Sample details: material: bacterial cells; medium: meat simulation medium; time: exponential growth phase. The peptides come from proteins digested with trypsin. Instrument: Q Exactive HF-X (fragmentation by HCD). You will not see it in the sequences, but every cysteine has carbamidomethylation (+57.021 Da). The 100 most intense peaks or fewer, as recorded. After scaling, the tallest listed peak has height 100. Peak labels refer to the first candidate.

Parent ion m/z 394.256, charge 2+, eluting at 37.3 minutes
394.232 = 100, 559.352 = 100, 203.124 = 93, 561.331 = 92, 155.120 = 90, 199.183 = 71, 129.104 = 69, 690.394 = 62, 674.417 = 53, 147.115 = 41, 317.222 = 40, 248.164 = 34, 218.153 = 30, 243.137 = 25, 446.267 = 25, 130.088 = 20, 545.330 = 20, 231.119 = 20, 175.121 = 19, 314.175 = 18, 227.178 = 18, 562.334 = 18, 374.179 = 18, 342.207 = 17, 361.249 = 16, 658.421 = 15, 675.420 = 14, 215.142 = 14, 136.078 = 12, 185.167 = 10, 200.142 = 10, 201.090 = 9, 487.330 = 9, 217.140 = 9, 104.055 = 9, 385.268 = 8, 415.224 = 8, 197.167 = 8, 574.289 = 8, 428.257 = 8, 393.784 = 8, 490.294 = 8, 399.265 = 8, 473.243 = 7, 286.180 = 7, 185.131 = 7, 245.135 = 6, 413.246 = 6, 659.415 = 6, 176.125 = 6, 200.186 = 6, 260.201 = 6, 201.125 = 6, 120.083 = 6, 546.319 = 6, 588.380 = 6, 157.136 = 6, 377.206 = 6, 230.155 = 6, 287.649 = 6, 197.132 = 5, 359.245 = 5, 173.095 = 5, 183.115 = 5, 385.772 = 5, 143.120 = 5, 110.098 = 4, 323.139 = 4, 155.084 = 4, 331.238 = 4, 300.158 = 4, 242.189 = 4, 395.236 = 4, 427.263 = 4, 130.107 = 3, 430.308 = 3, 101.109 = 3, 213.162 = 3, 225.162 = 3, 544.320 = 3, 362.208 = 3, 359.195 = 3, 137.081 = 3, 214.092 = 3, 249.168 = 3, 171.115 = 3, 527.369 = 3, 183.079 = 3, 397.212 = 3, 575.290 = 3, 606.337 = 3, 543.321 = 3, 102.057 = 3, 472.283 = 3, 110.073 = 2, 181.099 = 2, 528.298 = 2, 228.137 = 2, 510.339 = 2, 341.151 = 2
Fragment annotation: 147.115 -> y1+ +K, 248.164 -> y2+ +T, 361.249 -> y3+ +I, 490.294 -> y4+ +E, 561.331 -> y5+ +A, 674.417 -> y6+ +L, 227.178 -> b2+ +IL, 427.263 -> b4+ +AE, 129.104 -> y1-H2O+, 130.088 -> y1-NH3+, 230.155 -> y2-H2O+, 472.283 -> y4-H2O+, 543.321 -> y5-H2O+, 199.183 -> a2+, 399.265 -> a4+, 314.175 -> internal LAE, 415.224 -> internal AEIT, 101.109 -> immonium K, 102.057 -> immonium E, 130.107 -> y1-H2O+ M+1, 200.186 -> a2+ M+1, 249.168 -> y2+ M+1, 562.334 -> y5+ M+1, 675.420 -> y6+ M+1
Putative peptide: ILAEITK (99%)
PTMs: none
Elemental formula: C36H66N8O11
Share of listed intensity explained: 34%
Neutral mass: 786.497 Da
Likely co-fragmented peptide: VMIEVAK [z=2] - 218.153 -> y2+, 231.119 -> b2+, 317.222 -> y3+, 446.267 -> y4+, 559.352 -> y5+, 690.394 -> y6+